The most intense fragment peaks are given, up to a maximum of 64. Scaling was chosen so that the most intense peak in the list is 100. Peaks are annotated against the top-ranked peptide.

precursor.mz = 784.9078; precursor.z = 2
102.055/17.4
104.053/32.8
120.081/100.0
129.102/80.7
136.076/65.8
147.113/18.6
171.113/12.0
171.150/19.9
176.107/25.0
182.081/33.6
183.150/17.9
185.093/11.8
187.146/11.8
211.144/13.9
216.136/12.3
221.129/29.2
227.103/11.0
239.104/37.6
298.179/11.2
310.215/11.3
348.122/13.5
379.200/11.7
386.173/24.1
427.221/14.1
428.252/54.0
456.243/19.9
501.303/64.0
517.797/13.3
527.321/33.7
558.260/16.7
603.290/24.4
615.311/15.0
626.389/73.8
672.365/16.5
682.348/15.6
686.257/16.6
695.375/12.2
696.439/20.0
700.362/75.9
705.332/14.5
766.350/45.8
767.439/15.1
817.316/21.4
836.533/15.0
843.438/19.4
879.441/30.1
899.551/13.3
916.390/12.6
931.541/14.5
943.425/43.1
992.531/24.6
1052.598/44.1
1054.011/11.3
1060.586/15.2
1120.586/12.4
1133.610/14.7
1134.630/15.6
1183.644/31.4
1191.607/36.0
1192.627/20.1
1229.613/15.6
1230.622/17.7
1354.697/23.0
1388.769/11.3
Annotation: y1 +Y at 182.081 | y2 +G at 239.104 | y3 +F at 386.173 | y8 at 943.425 | b5 at 527.321 | b6 +V at 626.389 | b8 +PL at 836.533 | b10 +SE at 1052.598 | b11 +M at 1183.644 | b3-NH3 at 310.215 | b10-H2O(2+) at 517.797 | a2 at 171.150 | int(PLS) at 298.179 | int(SEM) at 348.122 | int(PLSE) at 427.221 | int(VKAE) at 428.252 | int(PLSEM) at 558.260 | int(PLSEMF) at 705.332 | Imm-E at 102.055 | Imm-M at 104.053 | Imm-F at 120.081 | Imm-Y at 136.076
Leading candidate: VVKAEVPLSEMFGY (very high)
PTMs: none | Elemental formula: C73H113N15O21S | Monoisotopic mass: 1567.7956 Da | Precursor error: +3.5 ppm | Explained intensity: 44% | Backbone bonds with an ion: 7 of 13 | Protein: Elongation factor G (fusA, F0REZ0) | Position in protein: 656-669 | Protein's organism: Cellulophaga lytica | Measured neutral mass: 1567.801 Da | Order not fixed by the main ion series: V1-E5, P7-L8, S9-E10

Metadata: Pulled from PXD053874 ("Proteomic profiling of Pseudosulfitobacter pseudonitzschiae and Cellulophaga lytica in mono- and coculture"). Organisms in this study: Cellulophaga lytica and Pseudosulfitobacter pseudonitzschiae. Sample conditions: material: cells from agar colonies; medium: RMAR agar (1.2% agar). Proteolysis was carried out with trypsin. The measurements used Orbitrap Exploris 480 as the mass spectrometer and HCD for fragmentation.